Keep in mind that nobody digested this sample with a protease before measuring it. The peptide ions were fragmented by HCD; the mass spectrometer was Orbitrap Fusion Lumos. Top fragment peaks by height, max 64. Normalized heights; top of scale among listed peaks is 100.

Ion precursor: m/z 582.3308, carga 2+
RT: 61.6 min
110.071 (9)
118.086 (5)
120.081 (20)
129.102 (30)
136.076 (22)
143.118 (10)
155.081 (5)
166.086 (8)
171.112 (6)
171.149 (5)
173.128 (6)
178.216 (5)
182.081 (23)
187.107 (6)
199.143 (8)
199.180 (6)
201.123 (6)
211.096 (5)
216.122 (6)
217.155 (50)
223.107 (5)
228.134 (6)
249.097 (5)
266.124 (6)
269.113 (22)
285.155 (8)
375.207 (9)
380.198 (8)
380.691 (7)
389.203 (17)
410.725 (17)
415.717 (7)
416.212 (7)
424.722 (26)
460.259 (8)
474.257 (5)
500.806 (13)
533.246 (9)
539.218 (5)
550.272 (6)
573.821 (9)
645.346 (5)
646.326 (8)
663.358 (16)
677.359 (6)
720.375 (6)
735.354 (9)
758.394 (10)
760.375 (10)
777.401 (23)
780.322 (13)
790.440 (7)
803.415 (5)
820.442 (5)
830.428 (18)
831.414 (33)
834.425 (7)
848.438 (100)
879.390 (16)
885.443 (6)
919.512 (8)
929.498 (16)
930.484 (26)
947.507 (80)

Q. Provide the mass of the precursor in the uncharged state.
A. With 1.00728 as the proton mass, (m/z − 1.00728) × 2 = 1162.647 Da.

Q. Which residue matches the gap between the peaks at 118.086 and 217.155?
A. That is a gap of 99.069, so it matches valine (V) (residue mass 99.068).

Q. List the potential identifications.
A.
- QHNLGIGGAVVV, 0.99

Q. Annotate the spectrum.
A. 110.071 [imm H] | 118.086 [y1] | 143.118 [int(LG-CO)] | 171.112 [int(LG)] | 199.143 [y2-H2O] | 217.155 [y2] | 228.134 [int(NL)] | 249.097 [b2-NH3] | 266.124 [b2] | 285.155 [int(NLG)] | 380.198 [b8-H2O++] | 380.691 [b8-NH3++] | 389.203 [b8++] | 415.717 [b9-H2O++] | 416.212 [b9-NH3++] | 424.722 [b9++] | 474.257 [b10++] | 533.246 [b5-NH3] | 550.272 [b5] | 573.821 [precursor-NH3++] | 645.346 [b6-H2O] | 646.326 [b6-NH3] | 663.358 [b6] | 720.375 [b7] | 760.375 [b8-NH3] | 777.401 [b8] | 820.442 [a9] | 830.428 [b9-H2O] | 831.414 [b9-NH3] | 848.438 [b9] | 919.512 [a10] | 929.498 [b10-H2O] | 930.484 [b10-NH3] | 947.507 [b10]

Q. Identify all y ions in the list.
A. y1 and y2.

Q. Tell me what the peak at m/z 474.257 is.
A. You are looking at b10++ at m/z 474.257, which corresponds to the first 10 residues (QHNLGIGGAV), charge 2+.

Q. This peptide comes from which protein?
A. Sterol carrier protein 2 (SCP2, P22307), residues 389 to 400.

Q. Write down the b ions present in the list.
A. b2, b5, b6, b7, b8, b9 and b10.